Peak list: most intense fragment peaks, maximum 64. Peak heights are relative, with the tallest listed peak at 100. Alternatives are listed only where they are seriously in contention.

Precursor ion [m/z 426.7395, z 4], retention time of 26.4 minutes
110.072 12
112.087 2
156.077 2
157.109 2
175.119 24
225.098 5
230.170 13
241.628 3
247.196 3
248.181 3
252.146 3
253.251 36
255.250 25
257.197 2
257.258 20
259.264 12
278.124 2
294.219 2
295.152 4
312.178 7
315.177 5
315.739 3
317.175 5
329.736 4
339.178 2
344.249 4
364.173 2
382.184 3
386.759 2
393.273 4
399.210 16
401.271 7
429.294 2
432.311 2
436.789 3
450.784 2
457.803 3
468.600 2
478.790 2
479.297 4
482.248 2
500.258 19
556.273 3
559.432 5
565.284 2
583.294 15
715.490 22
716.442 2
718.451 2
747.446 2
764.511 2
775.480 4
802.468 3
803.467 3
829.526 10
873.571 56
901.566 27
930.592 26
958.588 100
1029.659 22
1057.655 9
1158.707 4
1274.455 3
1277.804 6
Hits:
- (tmt)-K(tmt)AGWGVM(ox)TSHR	very strong, 99%
PTMs: a TMT 6/10/11-plex tag on the N-terminus, a TMT 6/10/11-plex tag on K1 and oxidation on M7 | Elemental formula: C69[13C]8H124N20[15N]2O19S | Calculated mass: 1702.9343 Da | Error: -3.2 ppm | Explained intensity: 66% | Protein's organism: Pisum sativum | Order taken from the database: none
Peaks accounted for:
b_5: 958.588
a_4: 873.571
b_4: 901.566
a_5: 930.592
y_1: 175.119
a_6: 1029.659
b_3: 715.490
y_4: 500.258
y_3: 399.210
y_5-CH4SO: 583.294
intact tag: 230.170
immonium H: 110.072
b_6: 1057.655
y_2: 312.178
a_1: 559.432
internal-SH: 225.098
b_2 2+: 329.736
y_2-NH3: 295.152
y_4-H2O 2+: 241.628
y_3-NH3: 382.184
immonium R-NH3: 112.087
y_4-H2O: 482.248
b_1 2+: 294.219
y_1-H2O: 157.109

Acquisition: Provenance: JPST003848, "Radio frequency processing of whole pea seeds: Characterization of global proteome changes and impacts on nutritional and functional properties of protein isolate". The sample was obtained from Lathyrus oleraceus subsp. oleraceus. Conditions of this sample: material: seed protein isolate. Digestion protease: trypsin. Acquisition instrument: Q Exactive.